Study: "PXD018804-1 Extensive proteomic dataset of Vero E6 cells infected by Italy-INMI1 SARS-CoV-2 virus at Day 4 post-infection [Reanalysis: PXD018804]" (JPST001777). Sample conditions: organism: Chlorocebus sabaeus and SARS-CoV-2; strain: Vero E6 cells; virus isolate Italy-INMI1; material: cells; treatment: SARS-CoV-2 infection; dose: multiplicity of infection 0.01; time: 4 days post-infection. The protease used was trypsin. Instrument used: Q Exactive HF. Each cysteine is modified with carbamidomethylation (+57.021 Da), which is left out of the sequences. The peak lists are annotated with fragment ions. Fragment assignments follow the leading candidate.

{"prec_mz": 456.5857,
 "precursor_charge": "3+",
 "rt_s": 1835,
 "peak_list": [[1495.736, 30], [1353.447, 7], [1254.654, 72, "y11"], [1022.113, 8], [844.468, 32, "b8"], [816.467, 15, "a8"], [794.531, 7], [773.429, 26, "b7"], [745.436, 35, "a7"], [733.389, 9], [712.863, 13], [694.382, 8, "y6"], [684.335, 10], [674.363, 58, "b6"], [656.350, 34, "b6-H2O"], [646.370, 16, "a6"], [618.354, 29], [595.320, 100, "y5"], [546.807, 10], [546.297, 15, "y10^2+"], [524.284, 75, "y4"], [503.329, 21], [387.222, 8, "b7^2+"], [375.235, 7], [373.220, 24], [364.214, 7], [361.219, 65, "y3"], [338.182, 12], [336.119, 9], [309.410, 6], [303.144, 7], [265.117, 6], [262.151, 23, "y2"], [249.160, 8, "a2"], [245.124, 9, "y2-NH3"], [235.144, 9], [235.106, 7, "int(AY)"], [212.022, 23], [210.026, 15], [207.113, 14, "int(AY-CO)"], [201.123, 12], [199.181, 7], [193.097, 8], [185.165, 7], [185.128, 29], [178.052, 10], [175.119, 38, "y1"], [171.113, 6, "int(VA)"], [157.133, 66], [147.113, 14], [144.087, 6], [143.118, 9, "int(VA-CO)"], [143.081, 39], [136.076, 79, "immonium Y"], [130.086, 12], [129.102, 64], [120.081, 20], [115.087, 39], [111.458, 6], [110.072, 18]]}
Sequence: LYRPGSVAYVSR
Certainty: 99%
Mods: none
Precursor mass error: -0.3 ppm
Intensity explained: 55%
Bond coverage: 8 of 11
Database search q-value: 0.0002
Residues whose order the peaks leave open: R3-S6